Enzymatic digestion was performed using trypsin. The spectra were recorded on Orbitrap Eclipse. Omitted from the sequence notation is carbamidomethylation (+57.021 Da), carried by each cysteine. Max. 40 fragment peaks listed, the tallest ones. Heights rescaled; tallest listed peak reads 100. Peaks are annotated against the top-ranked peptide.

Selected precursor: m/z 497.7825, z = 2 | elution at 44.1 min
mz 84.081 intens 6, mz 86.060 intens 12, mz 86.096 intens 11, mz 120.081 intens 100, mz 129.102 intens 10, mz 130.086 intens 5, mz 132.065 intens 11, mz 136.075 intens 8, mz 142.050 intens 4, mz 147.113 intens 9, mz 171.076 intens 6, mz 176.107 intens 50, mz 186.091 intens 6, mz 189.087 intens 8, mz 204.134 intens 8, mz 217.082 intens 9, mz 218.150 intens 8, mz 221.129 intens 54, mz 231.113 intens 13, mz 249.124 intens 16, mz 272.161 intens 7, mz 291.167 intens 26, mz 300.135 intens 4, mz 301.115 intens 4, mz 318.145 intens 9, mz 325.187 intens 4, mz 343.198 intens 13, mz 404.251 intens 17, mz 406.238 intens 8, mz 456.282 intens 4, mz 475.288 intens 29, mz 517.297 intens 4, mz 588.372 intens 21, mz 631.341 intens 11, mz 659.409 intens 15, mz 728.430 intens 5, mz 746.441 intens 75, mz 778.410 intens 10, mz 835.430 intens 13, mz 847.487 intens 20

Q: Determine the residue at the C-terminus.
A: Lysine, symbol K.

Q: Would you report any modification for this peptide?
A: No, nothing to report.

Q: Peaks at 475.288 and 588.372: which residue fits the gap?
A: Gap: 113.084 | Match: leucine or isoleucine (L/I) | Residue mass: 113.084

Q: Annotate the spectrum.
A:
- y1 +K, 147.113
- y2 +G, 204.134
- y3 +S, 291.167
- y4 +L, 404.251
- y5 +A, 475.288
- y6 +I, 588.372
- y7 +A, 659.409
- y8 +S, 746.441
- y9 +T, 847.487
- b2 +FT, 249.124
- y1-H2O, 129.102
- y1-NH3, 130.086
- y8-H2O, 728.430
- b2-H2O, 231.113
- b3-H2O, 318.145
- a2, 221.129
- TS-H2O internal, 171.076
- TS internal, 189.087
- SAI internal, 272.161
- SAIA internal, 343.198
- imm. K-NH3, 84.081
- imm. L/I, 86.096
- imm. F, 120.081

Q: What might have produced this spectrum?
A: FTSAIALSGK
Reliability: very high
Other candidates: none in contention

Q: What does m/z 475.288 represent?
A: m/z 475.288 corresponds to y5, i.e. the last 5 residues (ALSGK), charge 1+.

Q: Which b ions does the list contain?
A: b2.